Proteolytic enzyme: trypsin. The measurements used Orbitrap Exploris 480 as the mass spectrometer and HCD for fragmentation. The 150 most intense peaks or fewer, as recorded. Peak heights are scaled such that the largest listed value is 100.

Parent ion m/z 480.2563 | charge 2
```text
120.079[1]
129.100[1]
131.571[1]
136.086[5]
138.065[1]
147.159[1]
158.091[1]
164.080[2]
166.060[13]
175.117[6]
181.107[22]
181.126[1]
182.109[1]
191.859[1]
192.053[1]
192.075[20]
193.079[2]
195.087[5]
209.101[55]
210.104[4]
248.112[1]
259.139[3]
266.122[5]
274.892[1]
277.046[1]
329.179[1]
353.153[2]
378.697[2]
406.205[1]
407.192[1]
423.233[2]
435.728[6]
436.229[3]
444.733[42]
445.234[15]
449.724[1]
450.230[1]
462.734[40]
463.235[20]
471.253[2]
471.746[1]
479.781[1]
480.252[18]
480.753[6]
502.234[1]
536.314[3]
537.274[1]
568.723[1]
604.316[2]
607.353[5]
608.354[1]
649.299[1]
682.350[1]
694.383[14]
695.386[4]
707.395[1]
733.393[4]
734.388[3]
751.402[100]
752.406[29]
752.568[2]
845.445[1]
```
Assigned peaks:
y(1)	175.117
y(3)	423.233
y(4)	536.314
y(5)	607.353
y(6)	694.383
y(7)	751.402
y(8)^2	444.733
b(2)	209.101
b(3)	266.122
b(4)	353.153
b(6)	537.274
y(1)-17	158.091
y(2)-17	259.139
y(3)-17	406.205
y(7)-18	733.393
y(8)-18^2	435.728
b(3)-18	248.112
a(2)	181.107
prec^2	480.252
int(HG)	195.087
int(GSAL)	329.179
immonium F	120.079
a(2)+i	182.109
b(2)+i	210.104
y(8)-18^2+i	436.229
y(8)^2+i	445.234
prec^2+i	480.753
y(5)+i	608.354
y(6)+i	695.386
y(7)+i	752.406
Peptide: AHGSALFTR
P(correct): 99%
Competing matches: nothing close
Mass error: -0.4 ppm | Share of listed intensity explained: 73% | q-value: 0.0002 | Neutral mass: 958.498 Da | Order taken from the database: F7-T8